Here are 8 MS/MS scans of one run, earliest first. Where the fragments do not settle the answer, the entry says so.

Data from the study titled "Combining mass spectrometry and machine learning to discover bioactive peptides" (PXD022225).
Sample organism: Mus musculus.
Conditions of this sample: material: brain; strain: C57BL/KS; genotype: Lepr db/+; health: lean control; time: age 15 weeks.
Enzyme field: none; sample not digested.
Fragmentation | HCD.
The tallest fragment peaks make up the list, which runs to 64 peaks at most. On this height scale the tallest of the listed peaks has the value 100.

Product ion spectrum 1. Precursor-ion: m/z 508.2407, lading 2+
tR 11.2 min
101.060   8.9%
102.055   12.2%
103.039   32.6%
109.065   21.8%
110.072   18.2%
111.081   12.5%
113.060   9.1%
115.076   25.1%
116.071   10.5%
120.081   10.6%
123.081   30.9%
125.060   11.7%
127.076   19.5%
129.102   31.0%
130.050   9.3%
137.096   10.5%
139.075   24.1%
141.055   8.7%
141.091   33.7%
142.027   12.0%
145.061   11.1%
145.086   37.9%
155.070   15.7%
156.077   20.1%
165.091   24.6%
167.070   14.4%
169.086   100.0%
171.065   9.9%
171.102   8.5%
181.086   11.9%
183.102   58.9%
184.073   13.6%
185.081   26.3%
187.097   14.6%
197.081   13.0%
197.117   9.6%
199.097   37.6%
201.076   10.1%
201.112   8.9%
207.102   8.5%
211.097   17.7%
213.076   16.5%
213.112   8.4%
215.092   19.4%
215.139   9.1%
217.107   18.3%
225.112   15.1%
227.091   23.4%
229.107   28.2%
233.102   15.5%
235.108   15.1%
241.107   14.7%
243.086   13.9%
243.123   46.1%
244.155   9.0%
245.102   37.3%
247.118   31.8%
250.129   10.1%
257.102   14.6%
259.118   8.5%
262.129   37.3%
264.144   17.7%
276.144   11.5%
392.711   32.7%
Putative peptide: unidentified

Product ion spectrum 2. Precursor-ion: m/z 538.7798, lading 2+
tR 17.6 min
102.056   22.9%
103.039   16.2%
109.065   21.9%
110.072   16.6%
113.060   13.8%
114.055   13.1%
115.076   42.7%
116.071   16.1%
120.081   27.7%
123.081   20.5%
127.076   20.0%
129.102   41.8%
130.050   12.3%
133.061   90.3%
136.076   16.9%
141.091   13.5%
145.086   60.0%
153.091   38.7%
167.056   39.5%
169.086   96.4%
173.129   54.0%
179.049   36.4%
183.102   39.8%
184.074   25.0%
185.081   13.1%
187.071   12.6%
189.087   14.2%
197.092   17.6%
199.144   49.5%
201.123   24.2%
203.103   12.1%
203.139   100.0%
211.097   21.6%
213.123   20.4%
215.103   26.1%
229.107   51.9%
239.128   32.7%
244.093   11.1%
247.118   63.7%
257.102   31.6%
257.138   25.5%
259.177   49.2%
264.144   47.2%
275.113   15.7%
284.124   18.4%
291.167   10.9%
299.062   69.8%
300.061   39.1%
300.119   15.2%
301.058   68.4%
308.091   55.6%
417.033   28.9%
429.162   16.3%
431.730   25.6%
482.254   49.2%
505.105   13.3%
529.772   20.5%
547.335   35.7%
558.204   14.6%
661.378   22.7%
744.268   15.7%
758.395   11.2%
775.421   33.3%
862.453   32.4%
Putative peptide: no reliable match

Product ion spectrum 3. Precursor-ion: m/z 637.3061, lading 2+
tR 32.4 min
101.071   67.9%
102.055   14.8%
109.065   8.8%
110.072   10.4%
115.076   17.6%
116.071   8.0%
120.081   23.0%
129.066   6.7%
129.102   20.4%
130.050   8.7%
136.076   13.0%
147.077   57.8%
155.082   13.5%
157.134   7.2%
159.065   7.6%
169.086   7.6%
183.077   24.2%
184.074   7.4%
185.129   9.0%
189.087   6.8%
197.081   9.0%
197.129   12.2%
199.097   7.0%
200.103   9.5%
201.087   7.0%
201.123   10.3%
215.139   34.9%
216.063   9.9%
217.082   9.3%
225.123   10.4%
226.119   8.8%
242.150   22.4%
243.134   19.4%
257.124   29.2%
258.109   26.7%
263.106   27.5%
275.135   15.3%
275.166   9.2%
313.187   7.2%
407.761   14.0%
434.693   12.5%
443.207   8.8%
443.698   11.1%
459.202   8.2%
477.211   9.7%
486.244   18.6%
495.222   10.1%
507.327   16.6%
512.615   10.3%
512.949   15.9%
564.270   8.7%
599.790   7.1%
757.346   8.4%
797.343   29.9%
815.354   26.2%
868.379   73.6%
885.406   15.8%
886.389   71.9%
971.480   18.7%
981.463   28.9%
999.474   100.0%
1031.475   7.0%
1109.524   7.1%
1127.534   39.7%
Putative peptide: ELDDRADALQAG
Confidence: highly likely, 95%
Close rivals: none close
Formula: C51H84N16O22 | Error: +2.4 ppm
Ions assigned:
y2	147.08
y3	275.14
y10	1031.48
b2	243.13
b7	815.35
b8	886.39
b8^2	443.70
b9	999.47
b10	1127.53
b10^2	564.27
b11^2	599.79
y2-H2O	129.07
y3-H2O	257.12
y3-NH3	258.11
b2-H2O	225.12
b7-H2O	797.34
b8-H2O	868.38
b8-H2O^2	434.69
b9-H2O	981.46
b10-H2O	1109.52
a1	102.06
a2	215.14
a9	971.48
int AL-CO	157.13
int AL	185.13
int QA	200.10
int LQ	242.15
int ALQ	313.19
imm(Q)	101.07

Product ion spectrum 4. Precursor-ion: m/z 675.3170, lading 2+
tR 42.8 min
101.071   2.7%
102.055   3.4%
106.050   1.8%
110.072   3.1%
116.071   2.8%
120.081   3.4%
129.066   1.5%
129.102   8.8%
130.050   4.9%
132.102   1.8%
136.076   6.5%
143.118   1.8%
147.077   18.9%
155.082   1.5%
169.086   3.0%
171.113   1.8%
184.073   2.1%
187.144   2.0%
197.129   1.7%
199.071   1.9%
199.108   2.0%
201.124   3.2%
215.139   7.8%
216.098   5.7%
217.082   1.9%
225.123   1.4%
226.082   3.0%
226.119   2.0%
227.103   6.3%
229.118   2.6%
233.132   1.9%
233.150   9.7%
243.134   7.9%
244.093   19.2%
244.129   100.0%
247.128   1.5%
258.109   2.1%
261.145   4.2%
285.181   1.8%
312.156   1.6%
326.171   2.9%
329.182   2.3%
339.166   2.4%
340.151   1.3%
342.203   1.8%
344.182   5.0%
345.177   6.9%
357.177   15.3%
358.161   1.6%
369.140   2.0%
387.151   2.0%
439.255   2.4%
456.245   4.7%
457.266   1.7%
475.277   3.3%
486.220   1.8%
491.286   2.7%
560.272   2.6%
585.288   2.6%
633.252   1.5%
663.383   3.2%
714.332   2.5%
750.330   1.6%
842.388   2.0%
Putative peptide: NEIVEEQYTPQ
Confidence: almost certain, 99%
Close rivals: none close
Formula: C58H88N14O23 | Error: +3.5 ppm | Organism: Mus musculus
Ions assigned:
y1	147.08
y2	244.13
y3	345.18
b2	244.09
b3	357.18
b4	456.25
b5	585.29
b6	714.33
b7	842.39
y1-H2O	129.07
y1-NH3	130.05
y2-H2O	226.12
y2-NH3	227.10
b2-H2O	226.08
b3-H2O	339.17
b3-NH3	340.15
a2	216.10
a3	329.18
int TP-CO	171.11
int TP	199.11
int VE-CO	201.12
int EI-CO	215.14
int EI-H2O	225.12
int VE	229.12
int EI	243.13
int EQ	258.11
int EIV	342.20
int VEE	358.16
int EEQ-H2O	369.14
int EEQ	387.15
int VEEQ	486.22
imm(Q)	101.07
imm(E)	102.06
imm(Y)	136.08

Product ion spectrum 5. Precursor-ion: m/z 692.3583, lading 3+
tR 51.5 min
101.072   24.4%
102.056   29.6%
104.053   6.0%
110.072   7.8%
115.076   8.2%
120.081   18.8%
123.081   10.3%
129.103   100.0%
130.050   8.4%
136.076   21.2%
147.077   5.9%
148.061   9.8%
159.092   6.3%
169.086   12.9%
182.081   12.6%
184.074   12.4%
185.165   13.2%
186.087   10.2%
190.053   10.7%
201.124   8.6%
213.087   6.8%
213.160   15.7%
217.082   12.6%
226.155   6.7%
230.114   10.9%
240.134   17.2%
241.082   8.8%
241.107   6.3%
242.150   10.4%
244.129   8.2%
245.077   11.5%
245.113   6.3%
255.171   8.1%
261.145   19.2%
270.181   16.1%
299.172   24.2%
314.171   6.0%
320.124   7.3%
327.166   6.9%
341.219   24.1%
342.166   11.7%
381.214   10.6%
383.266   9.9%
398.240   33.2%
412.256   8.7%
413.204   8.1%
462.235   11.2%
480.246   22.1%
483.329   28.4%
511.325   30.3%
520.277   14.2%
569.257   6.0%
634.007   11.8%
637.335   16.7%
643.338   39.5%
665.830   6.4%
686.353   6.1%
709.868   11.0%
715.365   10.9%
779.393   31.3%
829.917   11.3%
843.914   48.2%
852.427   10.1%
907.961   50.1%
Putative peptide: [+42.0106]-ANRGPSYGLSREVQEKIE
Confidence: highly likely, 90%
Close rivals: none close
Formula: C88H143N27O31 | Error: +4.2 ppm
Ions assigned:
y1	148.06
y2	261.15
b12^2	665.83
b13^2	715.37
b14^2	779.39
b15^2	843.91
b16^2	907.96
y1-H2O	130.05
parent-H2O^3	686.35
imm(Q)	101.07
imm(E)	102.06
imm(Y)	136.08

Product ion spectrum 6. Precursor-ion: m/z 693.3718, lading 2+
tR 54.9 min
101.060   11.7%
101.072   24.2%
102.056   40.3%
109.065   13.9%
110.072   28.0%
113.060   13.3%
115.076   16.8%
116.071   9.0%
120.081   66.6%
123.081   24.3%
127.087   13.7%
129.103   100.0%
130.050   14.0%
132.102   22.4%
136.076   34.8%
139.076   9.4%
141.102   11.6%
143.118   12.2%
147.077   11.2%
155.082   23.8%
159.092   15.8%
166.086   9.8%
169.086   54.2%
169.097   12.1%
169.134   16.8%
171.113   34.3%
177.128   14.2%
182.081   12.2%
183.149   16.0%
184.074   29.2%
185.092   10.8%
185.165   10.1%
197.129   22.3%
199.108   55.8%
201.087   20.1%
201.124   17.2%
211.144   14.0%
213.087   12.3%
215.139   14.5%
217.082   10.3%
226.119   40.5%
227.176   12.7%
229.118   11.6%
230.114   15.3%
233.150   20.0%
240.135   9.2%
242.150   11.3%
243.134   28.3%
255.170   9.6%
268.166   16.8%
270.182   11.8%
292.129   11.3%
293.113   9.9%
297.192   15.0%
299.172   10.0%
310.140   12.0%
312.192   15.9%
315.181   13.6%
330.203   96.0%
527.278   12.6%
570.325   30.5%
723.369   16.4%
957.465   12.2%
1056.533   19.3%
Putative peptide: DSANVKQVDVPTL
Confidence: about even, 60%
Close rivals: none close
Ions assigned:
y1	132.10
y2	233.15
y3	330.20
b9	957.47
b10	1056.53
y2-H2O	215.14
y3-H2O	312.19
imm(Q)	101.07

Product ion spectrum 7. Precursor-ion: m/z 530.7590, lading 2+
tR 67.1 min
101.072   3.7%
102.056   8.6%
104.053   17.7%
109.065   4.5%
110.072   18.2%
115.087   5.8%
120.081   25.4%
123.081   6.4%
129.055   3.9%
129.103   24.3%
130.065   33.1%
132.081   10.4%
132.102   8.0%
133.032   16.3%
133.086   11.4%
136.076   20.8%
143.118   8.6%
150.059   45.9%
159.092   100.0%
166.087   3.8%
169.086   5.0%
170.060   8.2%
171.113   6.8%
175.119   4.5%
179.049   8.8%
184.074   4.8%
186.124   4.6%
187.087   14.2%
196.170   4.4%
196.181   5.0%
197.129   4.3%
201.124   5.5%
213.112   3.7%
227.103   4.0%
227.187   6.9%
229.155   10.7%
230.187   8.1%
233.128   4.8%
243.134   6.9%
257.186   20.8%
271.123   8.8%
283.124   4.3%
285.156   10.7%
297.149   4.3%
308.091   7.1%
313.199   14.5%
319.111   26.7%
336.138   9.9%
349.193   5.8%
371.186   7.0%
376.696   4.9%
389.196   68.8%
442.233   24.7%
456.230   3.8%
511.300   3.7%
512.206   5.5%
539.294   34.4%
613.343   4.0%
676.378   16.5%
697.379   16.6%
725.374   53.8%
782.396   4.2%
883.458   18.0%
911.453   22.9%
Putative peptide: VGRPEWWM
Confidence: more likely than not, 80%
Close rivals: none close
Ions assigned:
y1	150.06
y2	336.14
b3	313.20
b5	539.29
b6	725.37
b7	911.45
b7^2	456.23
a2	129.10
a5	511.30
a6	697.38
a7	883.46
imm(E)	102.06
imm(M)	104.05
imm(W)	159.09

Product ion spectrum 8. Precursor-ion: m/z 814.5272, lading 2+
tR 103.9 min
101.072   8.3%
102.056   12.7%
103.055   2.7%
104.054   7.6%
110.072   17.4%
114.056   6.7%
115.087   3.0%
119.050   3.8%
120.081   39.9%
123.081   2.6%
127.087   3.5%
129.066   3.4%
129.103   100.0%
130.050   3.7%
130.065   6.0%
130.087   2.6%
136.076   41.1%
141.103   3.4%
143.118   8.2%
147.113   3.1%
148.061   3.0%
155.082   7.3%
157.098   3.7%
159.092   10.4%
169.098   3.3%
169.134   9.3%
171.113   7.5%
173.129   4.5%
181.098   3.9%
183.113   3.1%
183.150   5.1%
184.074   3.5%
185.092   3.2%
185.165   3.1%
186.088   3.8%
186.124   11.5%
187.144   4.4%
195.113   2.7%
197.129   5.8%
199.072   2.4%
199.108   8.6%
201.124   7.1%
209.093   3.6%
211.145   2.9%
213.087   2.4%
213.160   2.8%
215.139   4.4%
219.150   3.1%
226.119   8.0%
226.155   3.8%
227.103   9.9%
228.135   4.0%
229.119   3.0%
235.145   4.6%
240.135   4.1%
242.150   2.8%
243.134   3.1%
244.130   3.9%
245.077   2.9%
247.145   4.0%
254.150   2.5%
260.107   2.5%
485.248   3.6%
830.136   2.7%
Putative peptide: unassigned